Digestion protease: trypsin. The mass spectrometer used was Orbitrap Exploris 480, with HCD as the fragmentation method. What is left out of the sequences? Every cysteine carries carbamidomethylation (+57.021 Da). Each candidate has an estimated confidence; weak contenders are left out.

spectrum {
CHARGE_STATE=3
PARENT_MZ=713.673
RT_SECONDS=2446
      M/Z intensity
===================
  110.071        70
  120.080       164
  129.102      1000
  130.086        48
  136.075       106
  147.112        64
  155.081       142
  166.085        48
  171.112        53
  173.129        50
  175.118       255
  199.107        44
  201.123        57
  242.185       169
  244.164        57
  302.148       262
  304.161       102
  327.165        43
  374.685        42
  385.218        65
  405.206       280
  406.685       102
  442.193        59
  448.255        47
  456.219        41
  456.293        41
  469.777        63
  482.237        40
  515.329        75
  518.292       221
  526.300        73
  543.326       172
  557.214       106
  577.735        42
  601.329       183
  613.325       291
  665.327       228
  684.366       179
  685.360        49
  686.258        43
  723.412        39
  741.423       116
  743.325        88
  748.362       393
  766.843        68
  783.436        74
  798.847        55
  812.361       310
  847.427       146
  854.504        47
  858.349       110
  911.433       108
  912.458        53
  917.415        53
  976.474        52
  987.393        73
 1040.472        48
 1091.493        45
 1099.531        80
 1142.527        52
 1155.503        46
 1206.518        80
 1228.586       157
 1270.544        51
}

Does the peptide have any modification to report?
Yes, it bears oxidation on M13 and oxidation on M14.

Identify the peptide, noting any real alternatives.
KLPGFPTQDDEVM(+15.99)M(+15.99)LTER (prob. 99%)

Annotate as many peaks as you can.
- 748.362: y6-CH4SO
- 812.361: y6
- 405.206: y3
- 302.148: internal-PGF
- 175.118: y1
- 665.327: y5
- 518.292: y4
- 601.329: y5-CH4SO
- 543.326: b5
- 242.185: b2
- 120.080: imm(F)
- 1228.586: b11
- 847.427: y7-CH4SO
- 741.423: b7
- 911.433: y7
- 406.685: y6 2+
- 304.161: y2
- 1099.531: b10
- 515.329: a5
- 526.300: b5-NH3
- 766.843: y13-CH4SO 2+
- 442.193: internal-PTQD
- 798.847: y13 2+
- 976.474: y8-CH4SO
- 1270.544: y10
- 1040.472: y8
- 1155.503: y9
- 327.165: internal-PTQ
- 686.258: internal-PTQDDE
- 374.685: y6-CH4SO 2+
- 456.219: y7 2+
- 723.412: b7-H2O

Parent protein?
Probable ATP-dependent RNA helicase DDX47 (DDX47, Q9H0S4), residues 385 to 402.

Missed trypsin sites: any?
1 in total, after K1.

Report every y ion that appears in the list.
y1, y2, y3, y4, y5, y6, y7, y8, y9, y10 and y13.